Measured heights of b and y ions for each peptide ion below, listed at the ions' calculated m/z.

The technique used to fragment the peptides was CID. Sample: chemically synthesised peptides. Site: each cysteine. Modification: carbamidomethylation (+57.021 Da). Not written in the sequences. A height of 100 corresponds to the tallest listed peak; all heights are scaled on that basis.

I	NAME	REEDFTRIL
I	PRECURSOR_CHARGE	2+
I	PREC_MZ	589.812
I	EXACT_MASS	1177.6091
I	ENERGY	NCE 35
m/z                relative abundance ion
--------------------------------------------------------
245.186            3                  y2
286.151            4                  b2
339.148            1                  b5++
389.672            3                  b6++
401.287            2                  y3
415.194            11                 b3
467.723            59                 b7++
502.335            4                  y4
511.761            2                  y8++
524.265            11                 b8++
530.221            100                b4
649.403            97                 y5
677.289            12                 b5
764.430            13                 y6
778.337            5                  b6
893.473            7                  y7
934.438            1                  b7
1022.515           7                  y8
1047.522           1                  b8
//

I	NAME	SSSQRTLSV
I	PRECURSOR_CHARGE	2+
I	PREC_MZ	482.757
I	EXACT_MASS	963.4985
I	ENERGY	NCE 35
m/z                relative abundance ion
--------------------------------------------------------
175.071            6                  b2
205.118            55                 y2
262.103            1                  b3
288.179            1                  y5++
318.202            4                  y3
324.159            1                  b6++
352.208            1                  y6++
380.701            6                  b7++
390.162            2                  b4
395.725            37                 y7++
419.250            6                  y4
424.217            54                 b8++
439.241            6                  y8++
546.263            11                 b5
575.351            12                 y5
647.311            9                  b6
703.410            9                  y6
760.395            100                b7
790.442            23                 y7
847.427            15                 b8
877.474            1                  y8
//

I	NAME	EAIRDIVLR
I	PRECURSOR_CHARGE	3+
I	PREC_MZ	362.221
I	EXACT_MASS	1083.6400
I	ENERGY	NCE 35
m/z                relative abundance ion
--------------------------------------------------------
144.605            1                  y2++
175.119            1                  y1
194.139            9                  y3++
201.087            1                  b2
235.640            1                  b4++
250.681            1                  y4++
288.203            25                 y2
293.153            1                  b5++
308.195            1                  y5++
314.171            1                  b3
349.695            1                  b6++
386.245            8                  y6++
387.271            100                y3
399.229            1                  b7++
442.787            2                  y7++
455.771            1                  b8++
478.306            1                  y8++
500.355            1                  y4
585.299            1                  b5
615.382            1                  y5
698.383            1                  b6
//

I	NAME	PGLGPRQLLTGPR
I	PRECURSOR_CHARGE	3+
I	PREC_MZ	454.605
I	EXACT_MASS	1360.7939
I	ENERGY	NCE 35
m/z                relative abundance ion
--------------------------------------------------------
155.081            9                  b2
175.119            1                  y1
215.624            1                  y4++
268.166            5                  b3
272.166            2                  y5++
272.172            2                  y2
289.674            3                  b6++
325.187            3                  b4
328.708            1                  y6++
329.193            7                  y3
353.703            5                  b7++
392.737            1                  y7++
410.245            13                 b8++
422.240            1                  b5
430.241            32                 y4
466.787            8                  b9++
470.788            1                  y8++
517.311            3                  b10++
519.314            22                 y9++
543.325            11                 y5
545.822            2                  b11++
547.825            37                 y10++
578.341            1                  b6
594.348            1                  b12++
604.367            51                 y11++
632.878            100                y12++
656.409            2                  y6
706.399            2                  b7
784.468            1                  y7
819.484            4                  b8
932.568            1                  b9
1033.615           1                  b10
1090.637           1                  b11
//

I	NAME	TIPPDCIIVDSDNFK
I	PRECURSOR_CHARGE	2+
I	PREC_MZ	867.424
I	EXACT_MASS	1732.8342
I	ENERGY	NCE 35
m/z                relative abundance ion
--------------------------------------------------------
294.181            1                  y2
312.192            1                  b3
408.224            1                  y3
409.245            1                  b4
469.235            1                  y8++
523.251            1                  y4
524.271            1                  b5
605.792            1                  y10++
610.283            1                  y5
663.306            1                  y11++
684.302            1                  b6
711.832            1                  y12++
725.310            1                  y6
760.359            100                y13++
797.386            1                  b7
824.378            1                  y7
910.470            1                  b8
937.463            1                  y8
1009.539           1                  b9
1050.547           1                  y9
1124.566           1                  b10
1210.577           1                  y10
1211.598           1                  b11
1325.604           1                  y11
1326.625           1                  b12
1422.657           1                  y12
1440.667           1                  b13
1519.710           2                  y13
1587.736           1                  b14
//

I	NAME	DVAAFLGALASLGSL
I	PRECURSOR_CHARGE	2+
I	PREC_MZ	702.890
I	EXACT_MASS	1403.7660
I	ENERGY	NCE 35
m/z                relative abundance ion
--------------------------------------------------------
215.103            5                  b2
219.134            5                  y2
276.155            16                 y3
286.140            15                 b3
357.177            24                 b4
389.239            15                 y4
476.271            67                 y5
504.245            55                 b5
547.309            72                 y6
617.329            71                 b6
660.393            99                 y7
674.351            17                 b7
731.430            14                 y8
745.388            93                 b8
788.451            75                 y9
858.472            78                 b9
901.535            92                 y10
929.509            100                b10
1016.541           23                 b11
1048.604           42                 y11
1119.641           9                  y12
1129.625           17                 b12
1186.647           14                 b13
1190.678           3                  y13
1273.679           16                 b14
1289.746           1                  y14
//

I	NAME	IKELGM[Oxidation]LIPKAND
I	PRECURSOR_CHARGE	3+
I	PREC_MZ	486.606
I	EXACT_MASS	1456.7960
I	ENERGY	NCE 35
m/z                relative abundance ion
--------------------------------------------------------
186.118            1                  b3++
224.114            1                  y4++
242.186            2                  b2
248.088            1                  y2
271.171            1                  b5++
272.640            5                  y5++
319.125            1                  y3
329.182            1                  y6++
344.689            3                  b6++
371.229            1                  b3
385.724            1                  y7++
401.231            12                 b7++
447.220            1                  y4
457.773            100                b8++
541.334            1                  b5
544.273            98                 y5
544.294            98                 y10++
570.346            1                  b10++
657.357            3                  y6
662.886            6                  b12++
672.863            3                  y12++
688.370            3                  b6
770.441            2                  y7
801.454            15                 b7
914.538            2                  b8
917.476            1                  y8
974.498            1                  y9
1087.582           1                  y10
//

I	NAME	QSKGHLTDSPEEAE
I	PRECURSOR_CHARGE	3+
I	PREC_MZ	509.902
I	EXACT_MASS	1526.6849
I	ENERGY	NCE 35
m/z                relative abundance ion
--------------------------------------------------------
148.060            7                  y1
201.111            3                  b4++
216.098            1                  b2
219.098            14                 y2
326.182            1                  b6++
348.140            3                  y3
376.706            1                  b7++
401.214            1                  b4
434.220            1                  b8++
477.736            2                  b9++
526.262            1                  b10++
538.273            1                  b5
574.235            1                  y5
592.757            1                  y11++
651.357            1                  b6
655.305            90                 b12++
661.268            1                  y6
690.823            100                b13++
700.320            1                  y13++
752.405            1                  b7
776.294            1                  y7
867.432            1                  b8
877.342            1                  y8
954.464            1                  b9
990.426            1                  y9
//

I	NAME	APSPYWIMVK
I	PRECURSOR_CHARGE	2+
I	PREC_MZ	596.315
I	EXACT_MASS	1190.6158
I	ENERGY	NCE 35
m/z                relative abundance ion
--------------------------------------------------------
169.097            1                  b2
246.181            3                  y2
256.129            19                 b3
353.182            1                  b4
377.222            9                  y3
420.228            8                  y6++
468.754            32                 y7++
490.306            10                 y4
512.270            100                y8++
516.245            2                  b5
560.797            86                 y9++
676.385            28                 y5
702.325            4                  b6
815.409            8                  b7
839.448            16                 y6
936.501            98                 y7
946.449            6                  b8
1023.533           71                 y8
1045.518           13                 b9
1120.586           3                  y9
//